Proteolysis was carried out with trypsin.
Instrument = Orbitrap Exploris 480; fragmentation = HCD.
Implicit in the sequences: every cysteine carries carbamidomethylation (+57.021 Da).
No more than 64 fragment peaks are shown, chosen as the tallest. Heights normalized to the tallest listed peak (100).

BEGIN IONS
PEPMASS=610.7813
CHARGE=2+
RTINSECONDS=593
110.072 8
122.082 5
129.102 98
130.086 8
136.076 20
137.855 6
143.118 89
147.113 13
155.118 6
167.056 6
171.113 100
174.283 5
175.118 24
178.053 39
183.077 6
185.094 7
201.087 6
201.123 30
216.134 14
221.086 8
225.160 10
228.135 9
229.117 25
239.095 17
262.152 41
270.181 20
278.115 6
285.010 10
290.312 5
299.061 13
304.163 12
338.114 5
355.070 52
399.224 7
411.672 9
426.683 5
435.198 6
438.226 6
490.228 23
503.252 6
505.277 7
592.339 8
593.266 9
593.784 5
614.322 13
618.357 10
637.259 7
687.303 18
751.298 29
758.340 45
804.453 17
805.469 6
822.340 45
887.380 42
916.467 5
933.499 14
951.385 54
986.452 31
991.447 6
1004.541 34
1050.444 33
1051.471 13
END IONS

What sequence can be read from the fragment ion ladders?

Precursor: m/z 610.7813; charge: 2+; neutral mass: 1219.548 Da.

y ions in order from the C-terminus, measured from water plus a proton (19.018):
y1 175.118: +156.100 = R
y2 304.163: +129.045 = E
y? 490.228: +186.065 = perhaps W, or A + D, or E + G (order unknown)
y? 637.259: +147.031 = M(+15.99)
y? 751.298: +114.039 = N
y? 822.340: +71.042 = A
y? 951.385: +129.045 = E
y? 1050.444: +99.059 = V
Remainder from the last y ion to MH+: 170.11 = perhaps A + V, or G + L/I (order unknown)

b fragments, read from the N-terminus, starting with one proton (1.007):
b2 171.113: +170.106 = perhaps A + V, or G + L/I (order unknown)
b3 270.181: +99.068 = V
b4 399.224: +129.043 = E

These steps get as far as (170.106 Da)VEANM(ox)(186.065 Da)ER, leaving the gaps open.

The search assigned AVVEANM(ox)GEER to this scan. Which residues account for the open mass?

The gap of 170.106 is AV, calculated 170.106.
The gap of 186.065 is GE, calculated 186.064.
Total: 1219.550 Da calculated, 1219.548 Da from the precursor.

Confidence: 0.99
Peak identities:
b2	171.113
a2	143.118
y8	951.385
y7	822.340
y7-CH4SO	758.340
y8-CH4SO	887.380
y9	1050.444
y9-CH4SO	986.452
y6	751.298
y1	175.118
y4	490.228
b3	270.181
y6-CH4SO	687.303
y2	304.163
y7++	411.672
y5	637.259
b4	399.224